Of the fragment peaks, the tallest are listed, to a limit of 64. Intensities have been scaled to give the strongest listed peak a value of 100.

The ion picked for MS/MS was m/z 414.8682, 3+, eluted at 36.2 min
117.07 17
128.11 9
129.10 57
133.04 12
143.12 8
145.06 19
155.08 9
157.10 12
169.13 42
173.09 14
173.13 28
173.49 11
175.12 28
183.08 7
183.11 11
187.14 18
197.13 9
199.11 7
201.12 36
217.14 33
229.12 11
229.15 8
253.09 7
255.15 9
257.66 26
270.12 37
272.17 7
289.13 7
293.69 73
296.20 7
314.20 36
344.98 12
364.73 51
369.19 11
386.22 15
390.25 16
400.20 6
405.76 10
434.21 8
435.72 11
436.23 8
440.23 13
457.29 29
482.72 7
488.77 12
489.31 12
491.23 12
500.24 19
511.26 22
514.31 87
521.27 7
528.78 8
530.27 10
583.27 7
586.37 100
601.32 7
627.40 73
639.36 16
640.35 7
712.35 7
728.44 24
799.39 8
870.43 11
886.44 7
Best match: SGVEAC[+57.0215]KAAVHN (99%)
Formula: C50H83N17O18S | Error: +0.4 ppm | Share of listed intensity explained: 17% | Bonds covered: 9 of 11 | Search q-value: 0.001 | Order not fixed by the main ion series: S1-G2, H11-N12
Fragment annotation:
117.07 17 a2
128.11 9 ?
129.10 57 ?
133.04 12 immonium C(cam)
143.12 8 ?
145.06 19 b2
155.08 9 ?
157.10 12 ?
169.13 42 ?
173.09 14 ?
173.13 28 ?
173.49 11 ?
175.12 28 ?
183.08 7 ?
183.11 11 ?
187.14 18 ?
197.13 9 ?
199.11 7 ?
201.12 36 ?
217.14 33 ?
229.12 11 ?
229.15 8 ?
253.09 7 y2-NH3
255.15 9 ?
257.66 26 ?
270.12 37 y2
272.17 7 ?
289.13 7 ?
293.69 73 ?
296.20 7 ?
314.20 36 ?
344.98 12 ?
364.73 51 ?
369.19 11 y3
386.22 15 ?
390.25 16 ?
400.20 6 y7++
405.76 10 ?
434.21 8 ?
435.72 11 y8++
436.23 8 ?
440.23 13 y4
457.29 29 ?
482.72 7 ?
488.77 12 ?
489.31 12 ?
491.23 12 y9-H2O++
500.24 19 y9++
511.26 22 y5
514.31 87 ?
521.27 7 ?
528.78 8 ?
530.27 10 ?
583.27 7 ?
586.37 100 ?
601.32 7 ?
627.40 73 ?
639.36 16 y6
640.35 7 ?
712.35 7 ?
728.44 24 ?
799.39 8 y7
870.43 11 y8
886.44 7 ?

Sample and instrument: The sample was digested using trypsin. Spectra were acquired by HCD fragmentation.